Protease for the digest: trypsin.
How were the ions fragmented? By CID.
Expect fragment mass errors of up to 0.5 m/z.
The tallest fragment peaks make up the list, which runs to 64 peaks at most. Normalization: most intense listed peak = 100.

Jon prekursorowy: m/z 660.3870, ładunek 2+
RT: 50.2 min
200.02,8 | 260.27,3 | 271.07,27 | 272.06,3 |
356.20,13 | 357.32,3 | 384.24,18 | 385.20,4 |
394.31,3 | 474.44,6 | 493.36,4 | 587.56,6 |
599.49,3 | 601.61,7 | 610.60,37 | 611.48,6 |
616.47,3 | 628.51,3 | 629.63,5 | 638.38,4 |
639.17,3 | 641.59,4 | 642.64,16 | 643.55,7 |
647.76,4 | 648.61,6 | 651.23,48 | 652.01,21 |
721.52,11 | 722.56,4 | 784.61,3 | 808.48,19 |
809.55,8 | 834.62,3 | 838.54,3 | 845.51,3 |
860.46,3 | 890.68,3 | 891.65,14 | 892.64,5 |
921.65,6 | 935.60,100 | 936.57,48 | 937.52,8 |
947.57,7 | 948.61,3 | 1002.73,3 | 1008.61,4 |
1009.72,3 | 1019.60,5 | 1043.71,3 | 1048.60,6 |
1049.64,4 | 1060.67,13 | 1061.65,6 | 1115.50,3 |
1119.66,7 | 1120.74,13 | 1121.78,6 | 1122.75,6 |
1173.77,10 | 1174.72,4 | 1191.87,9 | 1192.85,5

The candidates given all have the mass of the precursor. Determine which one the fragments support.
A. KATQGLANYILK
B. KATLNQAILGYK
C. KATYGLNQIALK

The peptide is KATQGLANYILK (A).

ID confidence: 0.99
Peak labels: {"y2": 260.27, "b6": 599.49, "parent-H2O²⁺": 651.23, "y6": 721.52, "y6 isotope": 722.56, "b8": 784.61, "y7": 834.62, "y8": 891.65, "y8 isotope": 892.64, "b9": 947.57, "b9 isotope": 948.61, "y9-NH3": 1002.73, "y9": 1019.60, "b10-NH3": 1043.71, "b10": 1060.67, "b10 isotope": 1061.65, "y10": 1120.74, "y10 isotope": 1121.78, "b11": 1173.77, "y11": 1191.87, "y11 isotope": 1192.85}